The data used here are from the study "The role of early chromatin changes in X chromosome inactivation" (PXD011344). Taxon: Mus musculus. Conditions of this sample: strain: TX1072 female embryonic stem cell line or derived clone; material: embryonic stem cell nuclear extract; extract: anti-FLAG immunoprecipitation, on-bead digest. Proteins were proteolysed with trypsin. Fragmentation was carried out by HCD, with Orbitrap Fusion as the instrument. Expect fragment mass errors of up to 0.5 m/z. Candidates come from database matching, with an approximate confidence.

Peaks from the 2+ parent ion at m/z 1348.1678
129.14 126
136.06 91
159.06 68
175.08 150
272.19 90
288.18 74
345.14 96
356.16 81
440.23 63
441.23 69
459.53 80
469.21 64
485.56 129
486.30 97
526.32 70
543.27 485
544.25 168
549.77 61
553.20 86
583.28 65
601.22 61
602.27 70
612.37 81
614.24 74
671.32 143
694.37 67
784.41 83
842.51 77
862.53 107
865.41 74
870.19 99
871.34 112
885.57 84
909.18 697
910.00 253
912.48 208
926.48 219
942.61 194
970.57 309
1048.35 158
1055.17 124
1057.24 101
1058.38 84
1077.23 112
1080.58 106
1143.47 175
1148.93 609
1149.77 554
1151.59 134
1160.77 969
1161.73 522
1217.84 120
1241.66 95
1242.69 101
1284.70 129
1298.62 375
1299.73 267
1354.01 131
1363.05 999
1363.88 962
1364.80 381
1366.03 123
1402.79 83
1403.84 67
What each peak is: 175.08 y1 +R; 543.27 y5; 614.24 y6 +A; 671.32 y7 +G; 784.41 y8 +L; 871.34 y9 +S; 942.61 y10 +A; 1241.66 y13 +PSD; 1298.62 y14 +G; 885.57 y18^2; 1048.35 y21^2 +PLD; 544.25 b7; 601.22 b8 +G; 926.48 b11 +PLD; 1151.59 b13 +PQ; 356.16 b5-H2O; 469.21 b6-H2O; 583.28 b8-H2O; 1299.73 y14 M+1
Candidate: GSGTALGGPLDPQFVGPSDASLGAPPSSR (confident, 99%)
Modified residues: none | Elemental formula: C116H183N33O41 | Monoisotopic mass: 2694.3249 Da | Precursor error: -1.4 ppm | Protein match: FYVE, RhoGEF and PH domain-containing protein 1 (Fgd1, P52734) | Measured neutral mass: 2694.321 Da